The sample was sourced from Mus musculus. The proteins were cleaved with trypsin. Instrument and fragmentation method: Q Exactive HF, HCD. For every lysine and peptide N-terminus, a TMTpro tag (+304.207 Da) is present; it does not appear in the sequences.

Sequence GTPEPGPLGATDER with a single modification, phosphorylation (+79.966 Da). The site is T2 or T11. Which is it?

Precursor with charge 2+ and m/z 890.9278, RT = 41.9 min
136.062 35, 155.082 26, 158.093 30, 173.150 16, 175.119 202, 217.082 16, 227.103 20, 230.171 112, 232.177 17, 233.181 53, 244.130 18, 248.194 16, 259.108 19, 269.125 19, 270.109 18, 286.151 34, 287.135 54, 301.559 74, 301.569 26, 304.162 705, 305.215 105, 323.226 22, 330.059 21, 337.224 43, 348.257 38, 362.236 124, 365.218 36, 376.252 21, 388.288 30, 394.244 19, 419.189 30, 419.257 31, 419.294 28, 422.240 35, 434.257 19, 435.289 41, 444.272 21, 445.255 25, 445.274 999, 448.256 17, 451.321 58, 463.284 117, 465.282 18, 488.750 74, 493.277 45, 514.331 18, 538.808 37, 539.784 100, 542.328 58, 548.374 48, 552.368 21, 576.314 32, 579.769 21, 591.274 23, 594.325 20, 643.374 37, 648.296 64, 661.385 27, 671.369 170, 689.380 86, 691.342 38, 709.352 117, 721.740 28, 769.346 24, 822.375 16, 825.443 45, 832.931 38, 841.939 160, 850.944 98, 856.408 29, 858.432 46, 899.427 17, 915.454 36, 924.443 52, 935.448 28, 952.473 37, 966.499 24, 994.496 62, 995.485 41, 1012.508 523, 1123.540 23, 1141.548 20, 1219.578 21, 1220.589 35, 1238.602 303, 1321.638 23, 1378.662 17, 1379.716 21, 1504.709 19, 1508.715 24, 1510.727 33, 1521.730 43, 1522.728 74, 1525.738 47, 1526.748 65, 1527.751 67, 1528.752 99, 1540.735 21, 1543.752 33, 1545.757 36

Compatible with y6 at 648.296, y10 at 1012.508 and y12 at 1238.602: T2. Not compatible: T11. Site = T2; peptide = GT(ph)PEPGPLGATDER.

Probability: 99%
Interpreted peaks: 445.274 is b2-H3PO4; 304.162 is y2; 1012.508 is y10; 1238.602 is y12; 175.119 is y1; 671.369 is b4-H3PO4; 841.939 is precursor-H3PO4^2+; 362.236 is b1; 305.215 is cleaved tag; 648.296 is y6; 994.496 is y10-H2O; 542.328 is b3-H3PO4; 287.135 is y2-NH3; 858.432 is y8; 825.443 is b6-H3PO4; 493.277 is internal PGPLGA; 995.485 is y10-NH3; 915.454 is y9; 365.218 is internal PGPL; 422.240 is internal PGPLG; 1220.589 is y12-H2O; 286.151 is y2-H2O; 158.093 is y1-NH3; 419.189 is y3; 155.082 is internal PG; 769.346 is b4; 591.274 is y5; 1123.540 is y11-H2O; 1321.638 is y13-H3PO4; 1379.716 is b12-H3PO4; 1141.548 is y11; 227.103 is internal PE; 217.082 is internal TD